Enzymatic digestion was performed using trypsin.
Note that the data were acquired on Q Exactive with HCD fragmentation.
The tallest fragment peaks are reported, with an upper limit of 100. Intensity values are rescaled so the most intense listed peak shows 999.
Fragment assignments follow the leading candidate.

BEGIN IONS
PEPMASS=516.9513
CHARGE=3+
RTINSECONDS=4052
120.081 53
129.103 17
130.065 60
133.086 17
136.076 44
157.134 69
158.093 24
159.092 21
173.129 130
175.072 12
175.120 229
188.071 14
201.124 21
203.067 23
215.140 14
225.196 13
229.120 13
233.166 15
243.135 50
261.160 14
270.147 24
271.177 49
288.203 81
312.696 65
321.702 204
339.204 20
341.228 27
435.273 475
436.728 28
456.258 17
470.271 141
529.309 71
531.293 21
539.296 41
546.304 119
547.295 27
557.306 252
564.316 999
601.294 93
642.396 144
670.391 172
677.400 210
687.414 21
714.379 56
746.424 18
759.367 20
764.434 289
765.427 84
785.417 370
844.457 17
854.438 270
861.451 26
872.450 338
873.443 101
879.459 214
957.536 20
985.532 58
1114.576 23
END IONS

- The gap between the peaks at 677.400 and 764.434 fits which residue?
  Spacing 87.034 -> serine (S), residue mass 87.032.

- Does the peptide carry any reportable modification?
  The answer is no.

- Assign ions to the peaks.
  120.081 F immonium; 157.134 a2; 158.093 y1-NH3; 173.129 SI-CO internal; 175.072 DS-CO internal; 175.120 y1; 201.124 SI internal; 203.067 DS internal; 215.140 LE-CO internal; 229.120 ID internal; 233.166 FL-CO internal; 243.135 LE internal; 261.160 FL internal; 271.177 y2-NH3; 288.203 y2; 339.204 y5++; 341.228 b3; 435.273 y3; 436.728 b8++; 470.271 b4; 529.309 a5; 539.296 b5-H2O; 546.304 y4-H2O; 557.306 b5; 564.316 y4; 642.396 a6; 670.391 b6; 677.400 y5; 746.424 y6-H2O; 764.434 y6; 785.417 b7; 844.457 a8; 854.438 b8-H2O; 861.451 y7-H2O; 872.450 b8; 879.459 y7; 957.536 a9; 985.532 b9; 1114.576 b10

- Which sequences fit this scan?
  ALRESIDSLEFLR (99%)

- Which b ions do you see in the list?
  b3, b4, b5, b6, b7, b8, b9 and b10.

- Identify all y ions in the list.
  y1, y2, y3, y4, y5, y6 and y7.

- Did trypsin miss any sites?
  Missed sites: 1, after R3.

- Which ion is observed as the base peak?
  The ion observed at m/z 564.316 is y4. It represents the last 4 residues (EFLR), charge 1+.